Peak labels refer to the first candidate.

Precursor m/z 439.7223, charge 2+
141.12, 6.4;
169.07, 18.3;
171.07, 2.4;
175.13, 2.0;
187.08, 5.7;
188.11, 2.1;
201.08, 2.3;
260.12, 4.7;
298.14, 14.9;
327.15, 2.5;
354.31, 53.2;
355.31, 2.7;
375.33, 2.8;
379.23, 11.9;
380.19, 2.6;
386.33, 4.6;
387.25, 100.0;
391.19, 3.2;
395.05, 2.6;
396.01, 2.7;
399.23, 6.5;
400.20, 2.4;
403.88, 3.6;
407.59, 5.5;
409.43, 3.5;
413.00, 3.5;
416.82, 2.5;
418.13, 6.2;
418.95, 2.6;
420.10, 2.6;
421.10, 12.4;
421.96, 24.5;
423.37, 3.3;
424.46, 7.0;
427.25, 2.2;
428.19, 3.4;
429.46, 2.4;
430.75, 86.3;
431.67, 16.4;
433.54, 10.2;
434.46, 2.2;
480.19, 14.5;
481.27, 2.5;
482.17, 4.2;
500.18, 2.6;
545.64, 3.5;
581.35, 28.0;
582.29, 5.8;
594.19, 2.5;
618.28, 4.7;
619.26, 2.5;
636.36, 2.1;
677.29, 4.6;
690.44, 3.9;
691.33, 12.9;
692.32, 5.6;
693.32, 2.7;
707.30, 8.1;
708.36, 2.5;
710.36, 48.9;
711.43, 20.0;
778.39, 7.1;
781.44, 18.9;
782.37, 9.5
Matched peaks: {"175.13": "y1 +R", "379.23": "y3 +GF", "480.19": "y4 +T", "581.35": "y5 +T", "710.36": "y6 +E", "781.44": "y7 +A", "169.07": "b2 +PA", "298.14": "b3 +E", "399.23": "b4 +T", "500.18": "b5 +T", "482.17": "b5-H2O", "141.12": "a2", "430.75": "p-H2O 2+", "380.19": "y3 M+1", "400.20": "b4 M+1", "481.27": "y4 M+1", "582.29": "y5 M+1", "711.43": "y6 M+1", "782.37": "y7 M+1"}
Suggested sequence: PAETTGFR (0.99)
Chemical formula: C38H59N11O13
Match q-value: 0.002
Taxon: Hathewaya histolytica
Order not fixed by the main ion series: G6-F7

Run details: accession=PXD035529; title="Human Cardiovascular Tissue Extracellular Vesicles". The sample: organism: Homo sapiens; material: aortic valve tissue extracellular vesicles. Proteins were digested with trypsin. Fragmentation by CID; spectra measured on Orbitrap Fusion Lumos. Fragments were measured at unit resolution, so match them within 0.5 m/z.